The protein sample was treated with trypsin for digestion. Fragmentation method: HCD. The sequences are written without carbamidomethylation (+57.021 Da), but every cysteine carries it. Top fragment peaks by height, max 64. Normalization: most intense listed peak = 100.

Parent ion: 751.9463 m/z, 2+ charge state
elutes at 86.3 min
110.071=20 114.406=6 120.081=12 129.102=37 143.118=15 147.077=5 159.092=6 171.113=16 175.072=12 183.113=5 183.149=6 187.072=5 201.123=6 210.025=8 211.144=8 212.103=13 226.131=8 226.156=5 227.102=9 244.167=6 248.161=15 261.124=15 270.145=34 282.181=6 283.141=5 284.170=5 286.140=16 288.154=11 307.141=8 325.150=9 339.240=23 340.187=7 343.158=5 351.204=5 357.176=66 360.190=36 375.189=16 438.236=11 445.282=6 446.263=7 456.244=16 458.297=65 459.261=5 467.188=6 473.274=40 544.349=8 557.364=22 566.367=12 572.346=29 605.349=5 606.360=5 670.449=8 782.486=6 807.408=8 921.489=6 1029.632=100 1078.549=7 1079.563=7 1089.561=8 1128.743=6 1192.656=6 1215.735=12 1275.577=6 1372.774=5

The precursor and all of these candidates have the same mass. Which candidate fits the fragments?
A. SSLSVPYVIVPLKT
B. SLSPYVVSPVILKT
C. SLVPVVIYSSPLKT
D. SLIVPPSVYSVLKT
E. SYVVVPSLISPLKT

A
Matches among the b and y ions: 9 for A, 5 for B, 3 for C, 2 for D and 2 for E.

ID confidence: 99%
Matched peaks: {"1029.632": "y9", "357.176": "b4-H2O", "458.297": "y4", "473.274": "int(PYVI)", "360.190": "int(VPY)", "270.145": "b3-H2O", "572.346": "int(PYVIV)", "339.240": "int(PLK)", "557.364": "y5", "456.244": "b5-H2O", "375.189": "b4", "261.124": "int(PY)", "248.161": "y2", "1215.735": "y11", "175.072": "b2", "288.154": "b3", "211.144": "int(PL)", "670.449": "y6", "201.123": "int(SL)", "183.149": "int(PL-CO)", "183.113": "int(SL-H2O)", "147.077": "a2", "459.261": "int(VPYV)"}